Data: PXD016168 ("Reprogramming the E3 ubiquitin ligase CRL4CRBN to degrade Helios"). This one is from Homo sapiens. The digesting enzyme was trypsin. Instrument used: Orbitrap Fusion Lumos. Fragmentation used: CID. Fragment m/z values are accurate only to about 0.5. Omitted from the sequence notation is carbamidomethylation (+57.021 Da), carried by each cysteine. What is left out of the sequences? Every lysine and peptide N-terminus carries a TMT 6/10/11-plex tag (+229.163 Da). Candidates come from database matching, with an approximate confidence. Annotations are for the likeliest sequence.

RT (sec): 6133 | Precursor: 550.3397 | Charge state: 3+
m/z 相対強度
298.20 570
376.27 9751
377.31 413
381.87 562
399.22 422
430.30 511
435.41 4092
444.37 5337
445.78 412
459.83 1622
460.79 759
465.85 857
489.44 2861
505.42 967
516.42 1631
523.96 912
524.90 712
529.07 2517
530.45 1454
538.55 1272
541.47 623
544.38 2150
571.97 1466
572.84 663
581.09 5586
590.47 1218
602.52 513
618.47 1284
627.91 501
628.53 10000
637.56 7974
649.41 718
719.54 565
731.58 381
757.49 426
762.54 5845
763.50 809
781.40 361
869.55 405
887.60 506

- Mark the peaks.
  376.27 (y1 +K), 489.44 (y2 +I), 590.47 (y3 +T), 719.54 (y4 +E), 887.60 (y6 +PA), 444.37 (y6(2+)), 649.41 (b5), 762.54 (b6 +L), 381.87 (b6(2+)), 430.30 (b7(2+) +P), 465.85 (b8(2+) +A), 530.45 (b9(2+) +E), 581.09 (b10(2+) +T), 637.56 (b11(2+) +I), 869.55 (y6-18), 435.41 (y6-18(2+)), 571.97 (b10-18(2+)), 628.53 (b11-18(2+)), 544.38 (precursor-18(3+)), 377.31 (y1+i), 763.50 (b6+i)

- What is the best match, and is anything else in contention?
  APPPGLPAETIK (prob. 99%)

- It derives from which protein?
  Cyclin-dependent kinase 4 (CDK4, P11802), residues 107 to 118.

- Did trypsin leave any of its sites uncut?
  None were missed.

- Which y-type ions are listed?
  y1, y2, y3, y4 and y6.

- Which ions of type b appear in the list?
  b5, b6, b7, b8, b9, b10 and b11.